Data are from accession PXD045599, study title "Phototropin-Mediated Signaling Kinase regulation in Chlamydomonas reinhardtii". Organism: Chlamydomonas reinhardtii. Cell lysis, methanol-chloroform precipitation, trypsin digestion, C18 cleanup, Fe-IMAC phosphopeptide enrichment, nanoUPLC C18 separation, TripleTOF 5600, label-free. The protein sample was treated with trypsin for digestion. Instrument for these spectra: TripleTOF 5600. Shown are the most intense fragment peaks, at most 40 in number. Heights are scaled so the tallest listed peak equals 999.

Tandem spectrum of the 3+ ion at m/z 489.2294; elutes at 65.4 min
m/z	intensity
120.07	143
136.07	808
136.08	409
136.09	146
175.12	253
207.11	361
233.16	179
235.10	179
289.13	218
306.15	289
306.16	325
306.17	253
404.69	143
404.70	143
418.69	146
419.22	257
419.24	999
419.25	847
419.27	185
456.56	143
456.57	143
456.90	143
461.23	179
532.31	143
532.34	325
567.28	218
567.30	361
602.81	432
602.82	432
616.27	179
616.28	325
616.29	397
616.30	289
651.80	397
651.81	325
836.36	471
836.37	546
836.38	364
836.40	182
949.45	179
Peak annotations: Y immonium 136.08, y1 175.12, a2 207.11, y2-NH3 289.13, y2 306.16, b7-H3PO4^2 418.69, y3 419.24, p-H3PO4^3 456.57, p-H3PO4^3 13C 456.90, y4 532.34, y9-H3PO4^2 567.30, y10-H3PO4^2 602.81, y9^2 616.29, y10^2 651.80, b7-H3PO4 836.36, b8-H3PO4 949.45
Proposed peptides:
#1 YANRDS[Phospho]FIIMR (prob. 99%)
Formula: C61H97N18O20PS
Error: +5.4 ppm
Share of listed intensity explained: 45%
Cleavages seen: 6 of 10
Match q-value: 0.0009
Precursor neutral mass: 1464.666 Da